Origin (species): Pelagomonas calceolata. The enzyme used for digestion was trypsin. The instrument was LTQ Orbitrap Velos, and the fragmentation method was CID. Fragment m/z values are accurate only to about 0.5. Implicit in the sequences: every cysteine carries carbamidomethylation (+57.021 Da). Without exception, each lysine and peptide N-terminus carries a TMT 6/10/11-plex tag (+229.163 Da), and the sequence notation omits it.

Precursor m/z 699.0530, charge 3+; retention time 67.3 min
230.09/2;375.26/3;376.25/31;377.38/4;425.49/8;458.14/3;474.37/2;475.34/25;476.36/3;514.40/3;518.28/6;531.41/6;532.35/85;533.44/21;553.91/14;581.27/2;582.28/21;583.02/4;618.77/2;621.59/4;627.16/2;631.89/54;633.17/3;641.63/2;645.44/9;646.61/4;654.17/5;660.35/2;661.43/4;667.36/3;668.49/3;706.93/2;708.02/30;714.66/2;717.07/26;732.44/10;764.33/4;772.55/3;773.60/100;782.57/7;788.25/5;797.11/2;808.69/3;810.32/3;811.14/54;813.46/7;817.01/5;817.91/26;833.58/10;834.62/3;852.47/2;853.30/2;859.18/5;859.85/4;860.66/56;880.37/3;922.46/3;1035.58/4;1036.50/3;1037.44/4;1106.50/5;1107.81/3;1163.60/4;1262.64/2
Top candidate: WMCGSALAGVTSLGVK
Conf.: 0.99
Next best: none
PTMs: only the fixed ones | Elemental formula: C87[13C]8H157N21[15N]2O25S2 | Calculated monoisotopic mass: 2094.1371 Da | From protein: Uncharacterized protein (PECAL_3P14360, A0A8J2WJS6) | Residues: 271-286 | Precursor neutral mass: 2094.137 Da
Peak labels:
230.09/2 "?";375.26/3 "?";376.25/31 "y1+";377.38/4 "y1+ isotope";425.49/8 "?";458.14/3 "?";474.37/2 "?";475.34/25 "y2+";476.36/3 "y2+ isotope";514.40/3 "y3-H2O+";518.28/6 "?";531.41/6 "?";532.35/85 "y3+";533.44/21 "y3+ isotope";553.91/14 "b8++";581.27/2 "?";582.28/21 "b9++";583.02/4 "?";618.77/2 "?";621.59/4 "?";627.16/2 "?";631.89/54 "b10++";633.17/3 "?";641.63/2 "?";645.44/9 "y4+";646.61/4 "y4+ isotope";654.17/5 "?";660.35/2 "?";661.43/4 "?";667.36/3 "?";668.49/3 "?";706.93/2 "?";708.02/30 "?";714.66/2 "?";717.07/26 "b12-H2O++";732.44/10 "y5+";764.33/4 "b4+";772.55/3 "?";773.60/100 "b13-H2O++";782.57/7 "b13++";788.25/5 "?";797.11/2 "?";808.69/3 "?";810.32/3 "?";811.14/54 "b14++";813.46/7 "?";817.01/5 "?";817.91/26 "?";833.58/10 "y6+";834.62/3 "y6+ isotope";852.47/2 "?";853.30/2 "?";859.18/5 "?";859.85/4 "?";860.66/56 "b15++";880.37/3 "?";922.46/3 "b6+";1035.58/4 "b7+";1036.50/3 "b7+ isotope";1037.44/4 "?";1106.50/5 "b8+";1107.81/3 "?";1163.60/4 "b9+";1262.64/2 "b10+"